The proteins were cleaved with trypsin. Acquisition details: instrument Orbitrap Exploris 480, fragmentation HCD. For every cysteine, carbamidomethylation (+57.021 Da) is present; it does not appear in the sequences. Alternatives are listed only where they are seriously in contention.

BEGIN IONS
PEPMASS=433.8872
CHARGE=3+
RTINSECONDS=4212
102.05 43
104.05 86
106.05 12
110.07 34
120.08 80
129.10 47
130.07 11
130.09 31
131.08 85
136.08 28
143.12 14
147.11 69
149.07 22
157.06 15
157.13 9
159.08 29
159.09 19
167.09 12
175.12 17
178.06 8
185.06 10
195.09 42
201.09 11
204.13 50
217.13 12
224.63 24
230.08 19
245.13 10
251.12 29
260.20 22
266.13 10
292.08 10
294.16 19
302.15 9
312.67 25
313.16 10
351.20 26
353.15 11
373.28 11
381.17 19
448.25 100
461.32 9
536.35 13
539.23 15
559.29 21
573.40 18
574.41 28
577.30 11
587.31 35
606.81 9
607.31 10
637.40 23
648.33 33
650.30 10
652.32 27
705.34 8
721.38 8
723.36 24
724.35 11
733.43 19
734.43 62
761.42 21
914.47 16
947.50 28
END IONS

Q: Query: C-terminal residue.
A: K, that is, lysine.

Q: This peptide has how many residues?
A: Its length is 12 residues.

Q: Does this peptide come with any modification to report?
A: No, none.

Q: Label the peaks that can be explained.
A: 147.11 y1 +K, 204.13 y2 +G, 351.20 y3 +F, 448.25 y4 +P, 224.63 y4²⁺, 577.30 y5 +E, 648.33 y6 +A, 761.42 y7 +L, 947.50 y8 +W, 606.81 y11²⁺ +AGH, 159.08 b2 +SA, 353.15 b4 +GH, 539.23 b5 +W, 652.32 b6 +L, 723.36 b7 +A, 129.10 y1-H2O, 130.09 y1-NH3, 559.29 y5-H2O, 705.34 b7-H2O, 131.08 a2, 167.09 internal GH-CO, 195.09 internal GH, 201.09 internal AE, 217.13 internal PF-CO, 245.13 internal PF, 266.13 internal AGH, 302.15 internal PFG, 381.17 internal GHW, 102.05 immonium E, 110.07 immonium H, 120.08 immonium F, 159.09 immonium W

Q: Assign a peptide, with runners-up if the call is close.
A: SAGHWLAEPFGK
Certainty: 0.99

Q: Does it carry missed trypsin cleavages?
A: No, none.